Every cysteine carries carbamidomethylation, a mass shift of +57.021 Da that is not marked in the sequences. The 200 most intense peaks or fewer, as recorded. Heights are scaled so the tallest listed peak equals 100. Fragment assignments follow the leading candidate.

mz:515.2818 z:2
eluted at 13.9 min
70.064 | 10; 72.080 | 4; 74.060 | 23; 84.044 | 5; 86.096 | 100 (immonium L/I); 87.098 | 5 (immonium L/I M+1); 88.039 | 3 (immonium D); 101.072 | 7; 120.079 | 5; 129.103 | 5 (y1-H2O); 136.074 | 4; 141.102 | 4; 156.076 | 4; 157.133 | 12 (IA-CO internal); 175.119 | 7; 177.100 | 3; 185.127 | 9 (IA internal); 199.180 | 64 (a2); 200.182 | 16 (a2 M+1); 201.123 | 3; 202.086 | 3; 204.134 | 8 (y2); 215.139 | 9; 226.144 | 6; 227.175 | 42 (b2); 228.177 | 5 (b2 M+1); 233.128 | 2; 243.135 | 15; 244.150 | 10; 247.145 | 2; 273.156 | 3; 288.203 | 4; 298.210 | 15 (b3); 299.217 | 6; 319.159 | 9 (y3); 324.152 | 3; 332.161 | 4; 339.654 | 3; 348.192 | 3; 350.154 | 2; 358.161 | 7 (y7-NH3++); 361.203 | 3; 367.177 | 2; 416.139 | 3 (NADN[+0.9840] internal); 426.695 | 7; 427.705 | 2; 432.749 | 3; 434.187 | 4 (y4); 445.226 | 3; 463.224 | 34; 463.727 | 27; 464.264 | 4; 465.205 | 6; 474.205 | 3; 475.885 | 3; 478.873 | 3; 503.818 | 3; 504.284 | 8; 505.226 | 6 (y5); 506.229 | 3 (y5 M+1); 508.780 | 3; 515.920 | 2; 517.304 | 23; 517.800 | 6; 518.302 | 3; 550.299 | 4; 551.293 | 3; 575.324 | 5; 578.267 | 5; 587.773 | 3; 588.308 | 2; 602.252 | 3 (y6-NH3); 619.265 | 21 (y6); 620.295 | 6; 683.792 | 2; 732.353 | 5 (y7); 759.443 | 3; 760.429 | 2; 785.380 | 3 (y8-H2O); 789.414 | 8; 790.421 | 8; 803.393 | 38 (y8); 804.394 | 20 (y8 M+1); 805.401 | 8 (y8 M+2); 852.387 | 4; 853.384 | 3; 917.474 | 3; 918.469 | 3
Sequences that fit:
1) LIAINADN[+0.9840]GK - 0.99
Mods: deamidation on N8; Error: -1.1 ppm; Matched intensity: 53%; Cleavages seen: 7 of 9; Residues the ladder does not order: G9-K10

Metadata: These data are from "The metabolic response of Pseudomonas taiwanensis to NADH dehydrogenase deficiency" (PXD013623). The sample was sourced from Pseudomonas taiwanensis. Sample details: strain: VLB120; material: cells. enzyme=trypsin. The mass spectrometer used for acquisition was 6550 iFunnel Q-TOF LC/MS.